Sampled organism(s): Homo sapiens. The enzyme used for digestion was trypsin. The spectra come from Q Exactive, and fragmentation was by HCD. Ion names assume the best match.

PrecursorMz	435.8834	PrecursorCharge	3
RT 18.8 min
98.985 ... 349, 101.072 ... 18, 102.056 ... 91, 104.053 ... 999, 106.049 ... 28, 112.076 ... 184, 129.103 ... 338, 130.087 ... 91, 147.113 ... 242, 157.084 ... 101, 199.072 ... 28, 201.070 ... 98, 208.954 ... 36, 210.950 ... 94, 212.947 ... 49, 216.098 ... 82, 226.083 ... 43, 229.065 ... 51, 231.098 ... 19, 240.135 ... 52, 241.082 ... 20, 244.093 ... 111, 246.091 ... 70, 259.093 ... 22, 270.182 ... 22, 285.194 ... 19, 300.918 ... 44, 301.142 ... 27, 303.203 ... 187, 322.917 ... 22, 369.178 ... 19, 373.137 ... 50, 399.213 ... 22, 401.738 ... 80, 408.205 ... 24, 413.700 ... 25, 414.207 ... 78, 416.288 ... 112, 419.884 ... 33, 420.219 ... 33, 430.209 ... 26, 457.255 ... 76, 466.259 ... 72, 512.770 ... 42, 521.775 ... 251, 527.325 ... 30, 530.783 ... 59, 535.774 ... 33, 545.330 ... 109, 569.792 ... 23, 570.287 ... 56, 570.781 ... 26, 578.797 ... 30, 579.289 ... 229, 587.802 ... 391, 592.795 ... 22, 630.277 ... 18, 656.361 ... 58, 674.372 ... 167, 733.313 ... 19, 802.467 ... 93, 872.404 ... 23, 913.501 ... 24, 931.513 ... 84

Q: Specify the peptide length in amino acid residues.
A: Number of residues: 10.

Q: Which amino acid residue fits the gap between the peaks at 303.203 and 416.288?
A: The gap equals 113.085 and corresponds to leucine or isoleucine (L/I), which has a residue mass of 113.084.

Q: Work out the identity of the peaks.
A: 147.113 (y1) | 303.203 (y2) | 416.288 (y3) | 545.330 (y4) | 674.372 (y5) | 802.467 (y6) | 401.738 (y6++) | 931.513 (y7) | 466.259 (y7++) | 530.783 (y8++) | 587.802 (y9++) | 246.091 (b2) | 129.103 (y1-H2O) | 130.087 (y1-NH3) | 285.194 (y2-H2O) | 527.325 (y4-H2O) | 656.361 (y5-H2O) | 913.501 (y7-H2O) | 457.255 (y7-H2O++) | 521.775 (y8-H2O++) | 578.797 (y9-H2O++) | 579.289 (y9-NH3++) | 229.065 (b2-NH3) | 430.209 (precursor-NH3+++) | 216.098 (internal NE-CO) | 226.083 (internal NE-H2O) | 231.098 (internal EE-CO) | 241.082 (internal EE-H2O) | 244.093 (internal NE) | 259.093 (internal EE) | 270.182 (internal LK[Formyl]) | 373.137 (internal NEE) | 102.056 (immonium E) | 104.053 (immonium M)

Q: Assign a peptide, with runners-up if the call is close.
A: MNEEKEELK[Formyl]K
ID confidence: fairly confident

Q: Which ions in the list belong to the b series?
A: b2.

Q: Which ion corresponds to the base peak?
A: What appears at m/z 104.053 is immonium M, namely the immonium ion of methionine.

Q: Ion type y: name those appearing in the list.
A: y1, y2, y3, y4, y5, y6, y7, y8 and y9.

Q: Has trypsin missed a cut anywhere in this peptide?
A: 1, C-terminal to K5.